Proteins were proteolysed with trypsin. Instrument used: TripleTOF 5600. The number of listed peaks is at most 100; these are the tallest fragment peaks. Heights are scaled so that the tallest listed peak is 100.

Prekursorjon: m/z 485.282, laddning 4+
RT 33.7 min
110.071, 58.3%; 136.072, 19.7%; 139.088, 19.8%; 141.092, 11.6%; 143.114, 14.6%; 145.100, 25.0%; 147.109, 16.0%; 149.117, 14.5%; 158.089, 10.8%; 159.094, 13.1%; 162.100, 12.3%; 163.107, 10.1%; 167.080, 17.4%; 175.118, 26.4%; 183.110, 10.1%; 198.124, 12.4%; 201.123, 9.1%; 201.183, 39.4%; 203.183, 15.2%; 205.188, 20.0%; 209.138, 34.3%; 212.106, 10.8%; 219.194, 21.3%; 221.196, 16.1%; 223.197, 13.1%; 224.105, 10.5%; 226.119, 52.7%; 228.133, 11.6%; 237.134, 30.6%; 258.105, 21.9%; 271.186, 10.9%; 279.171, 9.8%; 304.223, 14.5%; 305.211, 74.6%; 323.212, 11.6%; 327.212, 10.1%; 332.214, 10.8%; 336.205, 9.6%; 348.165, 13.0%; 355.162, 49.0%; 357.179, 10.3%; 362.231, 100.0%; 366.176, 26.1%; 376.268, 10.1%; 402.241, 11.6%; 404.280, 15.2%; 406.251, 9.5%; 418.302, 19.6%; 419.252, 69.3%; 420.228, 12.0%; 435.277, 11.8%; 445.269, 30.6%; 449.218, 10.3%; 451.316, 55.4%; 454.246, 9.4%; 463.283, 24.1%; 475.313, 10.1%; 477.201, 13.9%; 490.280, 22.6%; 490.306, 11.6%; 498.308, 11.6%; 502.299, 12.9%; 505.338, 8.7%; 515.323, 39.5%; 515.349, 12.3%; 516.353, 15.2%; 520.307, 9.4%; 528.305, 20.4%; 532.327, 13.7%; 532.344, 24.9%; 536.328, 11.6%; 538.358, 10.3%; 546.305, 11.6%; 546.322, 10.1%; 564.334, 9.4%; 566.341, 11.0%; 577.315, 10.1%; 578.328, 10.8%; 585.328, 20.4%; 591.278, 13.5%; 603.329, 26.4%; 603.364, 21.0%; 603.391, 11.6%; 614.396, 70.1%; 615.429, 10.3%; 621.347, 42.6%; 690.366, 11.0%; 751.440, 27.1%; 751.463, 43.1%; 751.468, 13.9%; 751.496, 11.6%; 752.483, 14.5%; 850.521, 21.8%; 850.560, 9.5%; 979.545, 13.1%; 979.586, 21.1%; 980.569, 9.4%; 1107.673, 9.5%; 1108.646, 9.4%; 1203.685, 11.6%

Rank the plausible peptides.
[iTRAQ8plex]-GTTGLPQEVHVLNLR
ID confidence: 0.99

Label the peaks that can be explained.
175.118 (y1 +R), 402.241 (y3 +NL), 515.323 (y4 +L), 614.396 (y5 +V), 751.463 (y6 +H), 850.521 (y7 +V), 979.586 (y8 +E), 490.280 (y8(2+)), 362.231 (b1 +[iTRAQ8plex]-G), 463.283 (b2 +T), 564.334 (b3 +T), 621.347 (b4 +G), 158.089 (y1-NH3), 498.308 (y4-NH3), 445.269 (b2-H2O), 546.322 (b3-H2O), 603.329 (b4-H2O), 536.328 (a3), 348.165 (internal-EVH-H2O), 355.162 (internal-PQE), 366.176 (internal-EVH), 110.071 (H immonium), 305.211 (tag ion)